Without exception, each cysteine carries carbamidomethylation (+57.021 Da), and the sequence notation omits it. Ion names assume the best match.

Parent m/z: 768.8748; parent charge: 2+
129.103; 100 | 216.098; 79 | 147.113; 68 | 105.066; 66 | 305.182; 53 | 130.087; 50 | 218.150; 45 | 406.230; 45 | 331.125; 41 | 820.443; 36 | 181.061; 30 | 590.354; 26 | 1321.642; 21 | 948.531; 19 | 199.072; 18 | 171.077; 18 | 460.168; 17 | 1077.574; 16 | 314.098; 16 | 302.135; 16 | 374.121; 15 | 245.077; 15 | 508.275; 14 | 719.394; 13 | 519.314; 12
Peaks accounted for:
147.11,y1
218.15,y2
305.18,y3
406.23,y4
519.31,y5
590.35,y6
719.39,y7
820.44,y8
948.53,y9
1077.57,y10
1321.64,y12
216.10,b2
331.13,b3
460.17,b4
129.10,y1-18
130.09,y1-17
199.07,b2-17
314.10,b3-17
245.08,int. DE
302.14,int. TEA
374.12,int. DEE
Interpretation: SQDEEKTEALTSAK
P(correct): 99%
Formula: C62H105N17O28 | Theoretical neutral mass: 1535.7315 Da | Precursor error: +2.3 ppm | Matched intensity: 85% | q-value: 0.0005 | Measured neutral mass: 1535.735 Da | Order taken from the database: S1-Q2

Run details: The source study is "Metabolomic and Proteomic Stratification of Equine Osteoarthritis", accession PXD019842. Organism(s): Equus caballus. Recorded for this sample: material: synovial fluid; extract: native (no depletion). Enzyme: trypsin. Note that the instrument was Q Exactive.